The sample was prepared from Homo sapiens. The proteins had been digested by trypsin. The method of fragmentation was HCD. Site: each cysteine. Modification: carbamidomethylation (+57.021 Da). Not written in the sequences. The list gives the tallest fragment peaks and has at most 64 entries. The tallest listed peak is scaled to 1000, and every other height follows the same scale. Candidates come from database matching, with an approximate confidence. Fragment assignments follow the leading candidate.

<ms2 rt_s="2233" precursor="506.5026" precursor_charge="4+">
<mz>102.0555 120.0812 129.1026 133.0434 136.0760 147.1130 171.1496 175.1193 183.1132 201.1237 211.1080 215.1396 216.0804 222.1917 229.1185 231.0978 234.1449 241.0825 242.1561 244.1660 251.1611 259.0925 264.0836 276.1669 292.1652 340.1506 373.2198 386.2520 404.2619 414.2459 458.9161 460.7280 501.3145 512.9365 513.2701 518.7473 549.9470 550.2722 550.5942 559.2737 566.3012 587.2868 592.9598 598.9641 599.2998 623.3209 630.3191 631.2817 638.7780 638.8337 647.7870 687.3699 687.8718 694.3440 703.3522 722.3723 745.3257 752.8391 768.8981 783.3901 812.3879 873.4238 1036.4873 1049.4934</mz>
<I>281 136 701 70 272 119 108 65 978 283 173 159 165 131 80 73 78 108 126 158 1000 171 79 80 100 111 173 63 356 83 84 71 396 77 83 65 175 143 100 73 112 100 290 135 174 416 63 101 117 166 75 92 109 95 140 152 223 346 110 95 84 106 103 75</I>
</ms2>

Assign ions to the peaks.
147.1130 -> y1 +K, 404.2619 -> y3 +TR, 501.3145 -> y4 +P, 251.1611 -> y4++, 566.3012 -> y9++, 623.3209 -> y10++ +N, 687.3699 -> y11++ +K, 768.8981 -> y12++ +Y, 512.9365 -> y12+++, 598.9641 -> y14+++ +EE, 229.1185 -> b2 +EV, 129.1026 -> y1-H2O, 386.2520 -> y3-H2O, 242.1561 -> y4-H2O++, 211.1080 -> b2-H2O, 340.1506 -> b3-H2O, 752.8391 -> b12-H2O++, 102.0555 -> a1, 201.1237 -> a2, 231.0978 -> EE-CO internal, 241.0825 -> EE-H2O internal, 259.0925 -> EE internal, 292.1652 -> YK internal, 120.0812 -> Imm-F, 136.0760 -> Imm-Y, 513.2701 -> y12+++ isotope, 599.2998 -> y14+++ isotope, 687.8718 -> y11++ isotope

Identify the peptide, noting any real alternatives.
EVEEYKNFRPDDPTRK
Confidence: near certain

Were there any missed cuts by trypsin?
Missed cleavages: 2; C-terminal to K6 and R15.

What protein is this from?
Dynamin-2 (DNM2, P50570), residues 310 to 325.

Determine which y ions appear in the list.
y1, y3, y4, y9, y10, y11, y12 and y14.

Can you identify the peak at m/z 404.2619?
m/z 404.2619 is due to y3, that is, the last 3 residues (TRK), charge 1+.